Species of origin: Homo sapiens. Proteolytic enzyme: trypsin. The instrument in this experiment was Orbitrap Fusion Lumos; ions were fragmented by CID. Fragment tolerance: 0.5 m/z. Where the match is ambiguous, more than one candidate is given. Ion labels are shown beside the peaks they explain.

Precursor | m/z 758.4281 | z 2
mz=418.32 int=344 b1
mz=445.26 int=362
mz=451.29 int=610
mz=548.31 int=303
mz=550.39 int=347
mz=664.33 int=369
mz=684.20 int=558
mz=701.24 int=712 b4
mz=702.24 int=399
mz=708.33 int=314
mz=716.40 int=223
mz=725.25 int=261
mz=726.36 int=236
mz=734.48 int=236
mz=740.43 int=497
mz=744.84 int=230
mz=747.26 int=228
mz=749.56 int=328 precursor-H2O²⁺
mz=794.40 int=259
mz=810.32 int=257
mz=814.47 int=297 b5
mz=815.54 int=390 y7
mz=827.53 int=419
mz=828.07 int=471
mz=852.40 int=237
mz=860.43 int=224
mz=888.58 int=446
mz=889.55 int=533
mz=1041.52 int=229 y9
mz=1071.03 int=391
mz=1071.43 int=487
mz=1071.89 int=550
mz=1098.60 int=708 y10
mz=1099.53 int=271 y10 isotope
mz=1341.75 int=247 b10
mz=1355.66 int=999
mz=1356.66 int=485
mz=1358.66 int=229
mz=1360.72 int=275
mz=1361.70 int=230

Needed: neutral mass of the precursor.
With 1.00728 as the proton mass, (m/z − 1.00728) × 2 = 1514.842 Da.

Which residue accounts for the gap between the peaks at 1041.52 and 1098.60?
The separation is 57.08, consistent with glycine (G) at residue mass 57.02.

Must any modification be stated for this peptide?
Yes, the peptide bears a TMTpro tag on the N-terminus.

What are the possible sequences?
1) [+304.2071]-LGPEIPLAMDR (0.99)

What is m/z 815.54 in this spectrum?
Assignment for m/z 815.54: y7, i.e. the last 7 residues (IPLAMDR), charge 1+.

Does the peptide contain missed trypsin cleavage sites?
No missed cleavages.

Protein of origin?
Alkaline phosphatase, placental type (ALPP, P05187), residues 85 to 95.